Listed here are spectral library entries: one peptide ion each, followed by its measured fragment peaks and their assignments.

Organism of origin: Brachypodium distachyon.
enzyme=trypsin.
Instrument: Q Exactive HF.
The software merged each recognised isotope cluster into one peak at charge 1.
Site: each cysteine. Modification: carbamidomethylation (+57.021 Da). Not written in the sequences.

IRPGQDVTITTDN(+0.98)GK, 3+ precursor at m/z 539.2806
BEGIN PEAKS
667.353 (100) b6
1077.588 (75)
636.284 (54) y6
110.072 (44)
129.102 (41) y1-H2O
319.161 (36) y3
253.166 (33) b2-NH3
204.134 (32) y2
850.428 (31)
766.419 (27) b7
187.144 (26) internal-TI-CO
849.458 (24) b8-H2O
175.119 (24) b3-H2O 2+
209.140 (23)
535.236 (23) y5
270.193 (22) b2
147.113 (21) y1
1617.856 (20)
472.286 (20)
120.081 (19)
682.422 (18)
215.139 (18) internal-TI
749.366 (18) y7
398.167 (17) internal-PGQD
932.466 (15) y9-NH3
867.467 (14) b8
832.434 (13)
511.299 (13)
219.116 (13)
130.087 (13) y1-NH3
237.134 (12)
136.076 (12)
214.961 (11)
434.185 (11) y4
706.316 (11)
1613.891 (10)
817.430 (9)
233.165 (9)
738.911 (9)
402.237 (8)
215.116 (8)
552.321 (8) b5
689.886 (8)
739.424 (7)
819.404 (7)
839.472 (7) a8
244.166 (7)
817.397 (7)
618.276 (7) y6-H2O
173.129 (6) internal-VT-CO
706.361 (6)
186.124 (6) y2-H2O
738.424 (5) a7
215.093 (5)
201.124 (5) internal-VT
283.142 (5) internal-PGQ
434.742 (5)
689.365 (5)
155.118 (5)
261.159 (5)
247.111 (5)
183.150 (4)
434.241 (4) b8 2+
929.484 (4)
END PEAKS
Probability: 0.99

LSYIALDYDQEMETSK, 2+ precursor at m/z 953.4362
BEGIN PEAKS
136.076 (100) immonium Y
1904.880 (83)
430.229 (81)
1429.612 (70) y12
346.176 (69) b3-H2O
187.144 (66)
364.184 (62) b3
1245.495 (59) y10
129.102 (49) y1-H2O
1130.478 (35) y9
1019.497 (33)
227.103 (31)
340.184 (30)
969.521 (29)
414.237 (29)
1358.587 (28) y11
147.113 (27) y1
343.198 (27)
215.139 (25)
242.150 (22)
558.323 (22)
435.222 (21) internal-SYIA
464.242 (20)
377.181 (20)
595.275 (19) y5
1569.733 (19)
315.167 (19)
1886.856 (19)
417.213 (19)
228.134 (19)
1248.590 (18)
313.186 (18)
314.134 (18)
249.159 (17)
1359.561 (17)
130.086 (16) y1-NH3
171.091 (15)
1174.560 (15)
1416.646 (15)
200.103 (15)
973.469 (15)
342.128 (14)
185.128 (14)
120.081 (14)
540.291 (14)
359.169 (14)
201.123 (14) b2
1129.541 (13)
1570.710 (13)
449.272 (13)
852.375 (13) y7
970.512 (13)
1021.483 (12)
270.181 (12)
724.308 (12) y6
530.292 (12) b5-H2O
335.190 (12) y3
967.401 (12) y8
157.133 (11)
175.119 (11)
396.224 (11)
199.107 (10)
185.164 (10)
144.081 (10)
END PEAKS
Probability: 0.90

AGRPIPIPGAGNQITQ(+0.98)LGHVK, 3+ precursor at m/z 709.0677
BEGIN PEAKS
705.440 (100) b7
129.102 (43) y1-H2O
1420.753 (38) y14
883.426 (36)
677.446 (36) a7
783.439 (35) y7
495.304 (30) b5
592.356 (20) b6
896.521 (18) y8
882.426 (17)
435.204 (12)
440.263 (12) y4
1403.728 (11) y14-NH3
216.134 (10)
147.113 (10) y1
782.450 (10)
981.490 (9)
534.276 (9)
987.571 (9) b11
930.541 (9) b10
155.081 (8) internal-PG
1229.677 (8) b13
553.347 (8) y5
525.237 (8) internal-PGAGNQ
656.399 (8)
1101.606 (8) b12
881.424 (8)
226.118 (8) internal-PGA
859.513 (8) b9
398.168 (7)
120.081 (7)
1195.635 (6) y11
434.204 (6)
285.167 (6) b3
508.215 (6)
283.137 (6)
682.384 (6) y6
397.181 (6) internal-PGAGN
415.194 (6)
130.087 (5) y1-NH3
110.072 (5) immonium H
1006.560 (5) y9-H2O
274.119 (5)
510.258 (5)
1230.653 (5)
1201.563 (4)
989.477 (4)
183.149 (4)
339.225 (4)
1007.541 (4) y9-NH3
373.187 (4)
246.182 (4) y2
1274.645 (4)
1323.695 (4) y13
1024.573 (4) y9
298.176 (4)
506.274 (4)
127.087 (4) internal-PG-CO
1200.546 (4)
118.068 (4)
502.216 (4)
533.269 (4)
1183.528 (4)
258.091 (3)
END PEAKS
Probability: 0.99

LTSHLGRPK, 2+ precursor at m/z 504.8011
BEGIN PEAKS
129.102 (100) y1-H2O
794.464 (74) y7
570.372 (69) y5
457.288 (63) y4
707.432 (62) y6
110.072 (48) immonium H
1008.604 (45)
895.511 (30) y8
147.113 (30) y1
225.098 (26) internal-SH
187.144 (23) a2
130.087 (22) y1-NH3
749.320 (16)
215.181 (14)
331.198 (13)
197.129 (13) b2-H2O
990.584 (12)
142.123 (12)
776.451 (12) y7-H2O
417.176 (12)
215.139 (12) b2
244.166 (11) y2
329.191 (9)
175.119 (9)
136.076 (8)
439.226 (8) b4
197.104 (8) internal-SH-CO
204.135 (7)
215.048 (7)
411.235 (7) a4
524.320 (6) a5
442.276 (6)
666.365 (6)
338.184 (6) internal-SHL
152.107 (6)
421.222 (6) b4-H2O
251.150 (6) internal-HL
687.367 (6)
143.082 (5)
905.502 (5)
327.213 (5) internal-LGR
326.146 (5) internal-TSH
215.069 (5)
278.153 (5)
747.375 (5)
169.134 (5)
748.364 (5)
749.456 (5)
552.312 (5) b5
456.258 (5)
215.027 (5)
258.146 (5)
260.197 (5)
171.077 (5)
393.225 (4)
533.297 (4)
770.453 (4)
175.090 (4)
333.689 (4)
166.062 (4)
186.124 (4)
553.332 (4)
240.135 (4)
214.130 (4) internal-GR
END PEAKS
Probability: 0.99